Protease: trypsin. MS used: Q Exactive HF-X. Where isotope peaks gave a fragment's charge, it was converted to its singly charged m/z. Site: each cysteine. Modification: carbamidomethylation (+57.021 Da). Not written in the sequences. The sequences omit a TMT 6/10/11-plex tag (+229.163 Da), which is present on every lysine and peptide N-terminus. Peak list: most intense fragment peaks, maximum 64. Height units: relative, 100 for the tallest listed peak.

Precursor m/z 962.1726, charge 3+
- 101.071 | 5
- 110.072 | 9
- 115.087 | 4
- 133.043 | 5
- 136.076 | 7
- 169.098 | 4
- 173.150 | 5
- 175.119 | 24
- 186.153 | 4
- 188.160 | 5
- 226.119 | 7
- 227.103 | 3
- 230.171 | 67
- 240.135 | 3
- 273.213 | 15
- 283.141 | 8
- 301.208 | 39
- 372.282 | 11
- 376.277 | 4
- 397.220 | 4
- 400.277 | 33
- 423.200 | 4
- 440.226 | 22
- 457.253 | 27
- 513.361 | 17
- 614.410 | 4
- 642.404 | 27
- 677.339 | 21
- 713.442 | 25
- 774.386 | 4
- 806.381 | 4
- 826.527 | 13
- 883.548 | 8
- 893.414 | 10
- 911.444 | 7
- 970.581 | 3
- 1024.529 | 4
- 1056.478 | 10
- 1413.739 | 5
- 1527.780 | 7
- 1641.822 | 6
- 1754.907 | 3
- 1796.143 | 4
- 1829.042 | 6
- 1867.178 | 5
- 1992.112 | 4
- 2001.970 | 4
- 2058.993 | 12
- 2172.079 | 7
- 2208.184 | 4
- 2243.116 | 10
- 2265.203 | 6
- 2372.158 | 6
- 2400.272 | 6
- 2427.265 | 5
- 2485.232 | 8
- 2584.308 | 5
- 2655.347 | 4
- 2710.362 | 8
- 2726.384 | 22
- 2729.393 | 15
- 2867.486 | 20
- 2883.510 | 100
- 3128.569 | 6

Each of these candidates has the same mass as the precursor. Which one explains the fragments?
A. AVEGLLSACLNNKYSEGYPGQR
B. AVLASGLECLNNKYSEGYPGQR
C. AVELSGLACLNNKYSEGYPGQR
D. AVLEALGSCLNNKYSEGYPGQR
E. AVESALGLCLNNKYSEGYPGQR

Best fit: D

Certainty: 99%
Fragment annotation: 175.12 is y1; 457.25 is y4; 677.34 is y6; 806.38 is y7; 893.41 is y8; 1056.48 is y9; 1413.74 is y10; 1527.78 is y11; 1641.82 is y12; 1754.91 is y13; 2001.97 is y15; 2058.99 is y16; 2172.08 is y17; 2243.12 is y18; 2372.16 is y19; 2485.23 is y20; 2584.31 is y21; 301.21 is b1; 400.28 is b2; 513.36 is b3; 642.40 is b4; 713.44 is b5; 826.53 is b6; 883.55 is b7; 970.58 is b8; 1829.04 is b13; 1992.11 is b14; 2208.18 is b16; 2265.20 is b17; 440.23 is y4-NH3; 273.21 is a1; 372.28 is a2; 614.41 is a4; 283.14 is int. PGQ; 101.07 is Imm-Q; 133.04 is Imm-C(cam); 136.08 is Imm-Y; 230.17 is intact tag